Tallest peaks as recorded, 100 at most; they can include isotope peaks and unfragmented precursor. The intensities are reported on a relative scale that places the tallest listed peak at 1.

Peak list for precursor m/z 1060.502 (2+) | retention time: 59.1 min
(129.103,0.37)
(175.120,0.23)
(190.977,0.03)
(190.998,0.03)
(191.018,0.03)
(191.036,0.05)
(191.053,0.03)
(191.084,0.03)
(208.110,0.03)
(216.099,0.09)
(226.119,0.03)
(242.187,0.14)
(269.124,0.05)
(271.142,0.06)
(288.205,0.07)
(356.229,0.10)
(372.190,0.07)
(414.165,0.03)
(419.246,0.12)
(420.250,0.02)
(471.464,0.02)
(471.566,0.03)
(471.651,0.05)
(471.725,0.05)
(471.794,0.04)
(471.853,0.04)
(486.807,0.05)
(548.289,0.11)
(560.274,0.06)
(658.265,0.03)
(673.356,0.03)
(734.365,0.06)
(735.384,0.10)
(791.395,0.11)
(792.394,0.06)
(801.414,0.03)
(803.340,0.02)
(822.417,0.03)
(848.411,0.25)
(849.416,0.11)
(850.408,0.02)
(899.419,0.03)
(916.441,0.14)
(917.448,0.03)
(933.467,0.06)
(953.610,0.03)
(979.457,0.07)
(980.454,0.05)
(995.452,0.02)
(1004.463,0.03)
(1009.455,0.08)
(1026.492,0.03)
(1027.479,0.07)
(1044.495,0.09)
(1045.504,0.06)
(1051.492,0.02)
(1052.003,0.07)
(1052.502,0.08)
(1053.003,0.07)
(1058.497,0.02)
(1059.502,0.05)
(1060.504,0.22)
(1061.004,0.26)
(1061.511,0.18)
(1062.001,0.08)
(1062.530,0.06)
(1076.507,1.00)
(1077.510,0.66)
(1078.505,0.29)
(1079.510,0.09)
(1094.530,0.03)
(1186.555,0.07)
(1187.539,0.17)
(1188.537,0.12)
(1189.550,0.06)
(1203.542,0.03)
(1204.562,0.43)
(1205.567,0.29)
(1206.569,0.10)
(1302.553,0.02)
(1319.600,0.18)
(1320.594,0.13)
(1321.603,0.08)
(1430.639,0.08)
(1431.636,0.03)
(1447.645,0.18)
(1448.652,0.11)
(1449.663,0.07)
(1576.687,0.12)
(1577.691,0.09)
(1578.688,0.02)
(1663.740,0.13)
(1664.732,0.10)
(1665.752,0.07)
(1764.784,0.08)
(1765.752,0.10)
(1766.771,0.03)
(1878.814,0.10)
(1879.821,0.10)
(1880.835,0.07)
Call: LKNTSEQDQPMGGWEMIR (99%)
Theoretical neutral mass: 2118.9827 Da; Share of listed intensity explained: 80%; Bonds covered: 16 of 17; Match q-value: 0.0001; Protein match: Lamin-B1 (LMNB1, P20700); Location: 456-473; Measured neutral mass: 2118.989 Da
Peak identities: 175.12 = y1, 216.10 = int. NT, 226.12 = int. QP, 242.19 = b2, 288.21 = y2, 356.23 = b3, 419.25 = y3, 420.25 = y3 isotope, 548.29 = y4, 658.27 = int. PMGGWE, 673.36 = b6, 734.37 = y5, 791.40 = y6, 792.39 = y6 isotope, 801.41 = b7, 848.41 = y7, 849.42 = y7 isotope, 899.42 = b8-NH3, 916.44 = b8, 917.45 = b8 isotope, 979.46 = y8, 980.45 = y8 isotope, 995.45 = y17-NH3++, 1026.49 = b9-H2O, 1027.48 = b9-NH3, 1044.50 = b9, 1045.50 = b9 isotope, 1051.49 = parent-H2O++, 1052.00 = parent-NH3++, 1052.50 = parent-NH3++ isotope, 1053.00 = parent-NH3++ 2nd isotope, 1058.50 = y9-H2O, 1060.50 = parent++, 1061.00 = parent++ isotope, 1061.51 = parent++ 2nd isotope, 1076.51 = y9, 1077.51 = y9 isotope, 1078.51 = y9 2nd isotope, 1079.51 = y9 3rd isotope, 1186.56 = y10-H2O, 1187.54 = y10-NH3, 1188.54 = y10-NH3 isotope, 1189.55 = y10-NH3 2nd isotope, 1204.56 = y10, 1205.57 = y10 isotope, 1206.57 = y10 2nd isotope, 1302.55 = y11-NH3, 1319.60 = y11, 1320.59 = y11 isotope, 1321.60 = y11 2nd isotope, 1430.64 = y12-NH3, 1431.64 = y12-NH3 isotope, 1447.65 = y12, 1448.65 = y12 isotope, 1449.66 = y12 2nd isotope, 1576.69 = y13, 1577.69 = y13 isotope, 1578.69 = y13 2nd isotope, 1663.74 = y14, 1664.73 = y14 isotope, 1764.78 = y15, 1878.81 = y16, 1879.82 = y16 isotope, 1880.84 = y16 2nd isotope

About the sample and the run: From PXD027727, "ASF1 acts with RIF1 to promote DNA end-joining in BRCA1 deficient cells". Organism of origin: Homo sapiens. Sample conditions: strain: HEK293T; material: cells; genotype: SFB tag knock-in at endogenous RIF1 N-terminus; treatment: bait: SFB-RIF1; extract: chromatin fraction, tandem affinity purification. Proteins were cut into peptides with trypsin. Recorded with HCD fragmentation (instrument: Q Exactive HF).